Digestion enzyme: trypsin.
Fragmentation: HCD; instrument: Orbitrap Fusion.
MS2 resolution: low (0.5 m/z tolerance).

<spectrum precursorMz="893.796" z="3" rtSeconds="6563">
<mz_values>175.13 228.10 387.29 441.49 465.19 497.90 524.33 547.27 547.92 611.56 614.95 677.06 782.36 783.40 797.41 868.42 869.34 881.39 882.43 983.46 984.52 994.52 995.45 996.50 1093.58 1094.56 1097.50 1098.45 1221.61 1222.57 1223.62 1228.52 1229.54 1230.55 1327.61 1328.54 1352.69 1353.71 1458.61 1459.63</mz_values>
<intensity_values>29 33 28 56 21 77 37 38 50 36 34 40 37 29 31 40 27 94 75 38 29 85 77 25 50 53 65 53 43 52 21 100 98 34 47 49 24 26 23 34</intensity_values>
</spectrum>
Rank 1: [Acetyl]-KFFPGYVLVQMVMNDASWHLVR [75%]
Precursor neutral mass: 2678.366 Da
Explained peaks:
175.13 → y1
387.29 → y3
441.49 → b7²⁺
465.19 → b3
497.90 → b8²⁺
524.33 → y4
547.27 → b9²⁺
611.56 → b10²⁺
614.95 → y10²⁺
677.06 → b11²⁺
782.36 → b6
797.41 → y6
868.42 → y7
869.34 → y7 M+1
881.39 → b7
983.46 → y8
984.52 → y8 M+1
994.52 → b8
1093.58 → b9
1097.50 → y9
1098.45 → y9 M+1
1221.61 → b10
1228.52 → y10
1327.61 → y11
1328.54 → y11 M+1
1352.69 → b11
1458.61 → y12